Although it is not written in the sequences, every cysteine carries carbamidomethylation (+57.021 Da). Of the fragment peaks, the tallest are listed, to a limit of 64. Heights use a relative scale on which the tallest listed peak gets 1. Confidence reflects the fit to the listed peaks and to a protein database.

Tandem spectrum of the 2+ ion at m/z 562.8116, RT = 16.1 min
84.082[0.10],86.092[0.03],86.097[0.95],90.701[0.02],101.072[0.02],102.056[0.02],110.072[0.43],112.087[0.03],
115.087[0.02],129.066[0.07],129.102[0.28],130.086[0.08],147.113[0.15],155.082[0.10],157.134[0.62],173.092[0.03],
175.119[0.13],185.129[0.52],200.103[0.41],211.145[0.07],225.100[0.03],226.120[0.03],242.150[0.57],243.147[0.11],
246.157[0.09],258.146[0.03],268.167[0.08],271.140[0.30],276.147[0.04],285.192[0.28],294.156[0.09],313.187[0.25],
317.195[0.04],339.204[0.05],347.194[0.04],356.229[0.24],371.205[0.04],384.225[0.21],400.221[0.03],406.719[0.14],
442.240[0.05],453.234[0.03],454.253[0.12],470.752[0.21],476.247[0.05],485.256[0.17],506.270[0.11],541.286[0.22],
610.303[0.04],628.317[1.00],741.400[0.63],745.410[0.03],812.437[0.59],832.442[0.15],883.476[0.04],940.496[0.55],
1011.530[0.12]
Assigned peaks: 175.12 (y1), 246.16 (y2), 317.20 (y3), 454.25 (y4), 541.29 (y5), 628.32 (y6), 741.40 (y7), 371.21 (y7^2+), 812.44 (y8), 406.72 (y8^2+), 883.48 (y9), 442.24 (y9^2+), 940.50 (y10), 470.75 (y10^2+), 1011.53 (y11), 506.27 (y11^2+), 185.13 (b2), 242.15 (b3), 313.19 (b4), 384.23 (b5), 610.30 (y6-18), 157.13 (a2), 285.19 (a4), 356.23 (a5), 101.07 (int AG-28), 129.07 (int AG), 200.10 (int AGA), 225.10 (int SH), 271.14 (int AGAA), 86.10 (Imm-L/I), 110.07 (Imm-H), 112.09 (Imm-R-17)
Peptide: LAGAAISSHAAR
Confidence: firm
Lower-ranked matches: n/a
Elemental formula: C47H81N17O15; Theoretical neutral mass: 1123.6098 Da; Mass error: -1.0 ppm; Matched intensity: 83%; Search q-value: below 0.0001; From protein: Replicative DNA helicase (Pden_4469, A1BAI9); Location: 106-117; Neutral mass: 1123.609 Da; Residues whose order the peaks leave open: none
Apparently also in the isolation window: GVHSGLVEAEK, charge 2, m/z 563.30; its peaks: 147.11 (y1), 294.16 (b3), 347.19 (y3), 745.41 (y7), 832.44 (y8)

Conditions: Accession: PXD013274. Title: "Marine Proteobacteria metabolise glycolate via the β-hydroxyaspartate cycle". The biological source of the sample is Paracoccus denitrificans PD1222. Recorded for this sample: strain: PD1222; material: cells; time: mid-exponential phase; extract: SDS lysate, tryptic peptides (SP3). The digest was prepared with trypsin. Spectra from Q Exactive.